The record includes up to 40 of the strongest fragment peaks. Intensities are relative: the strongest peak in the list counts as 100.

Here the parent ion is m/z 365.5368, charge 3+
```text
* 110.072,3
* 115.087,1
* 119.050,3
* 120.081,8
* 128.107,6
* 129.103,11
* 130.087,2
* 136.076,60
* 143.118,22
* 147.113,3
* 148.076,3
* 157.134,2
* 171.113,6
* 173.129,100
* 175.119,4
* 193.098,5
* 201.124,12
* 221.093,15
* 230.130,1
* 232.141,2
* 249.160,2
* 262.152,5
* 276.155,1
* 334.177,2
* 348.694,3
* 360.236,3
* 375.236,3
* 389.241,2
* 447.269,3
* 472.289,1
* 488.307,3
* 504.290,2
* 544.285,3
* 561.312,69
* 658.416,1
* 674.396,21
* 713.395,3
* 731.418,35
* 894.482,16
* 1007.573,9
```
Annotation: 136.08 imm. Y; 143.12 GL-CO internal; 171.11 GL internal; 173.13 a2; 175.12 y1; 193.10 YG-CO internal; 201.12 b2; 221.09 YG internal; 334.18 LYG internal; 360.24 y2; 447.27 y3; 504.29 y4; 544.29 y5-NH3; 561.31 y5; 674.40 y6; 731.42 y7; 894.48 y8; 1007.57 y9
ID: SLYGLGGSK[Carbamidomethyl]R
Probability: 75%

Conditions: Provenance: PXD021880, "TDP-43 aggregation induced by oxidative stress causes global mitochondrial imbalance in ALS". Organism(s): Mus musculus. Enzyme used for proteolysis: trypsin. Mass spectrometer: Q Exactive HF. Note that fragments of known charge are reported as if singly charged.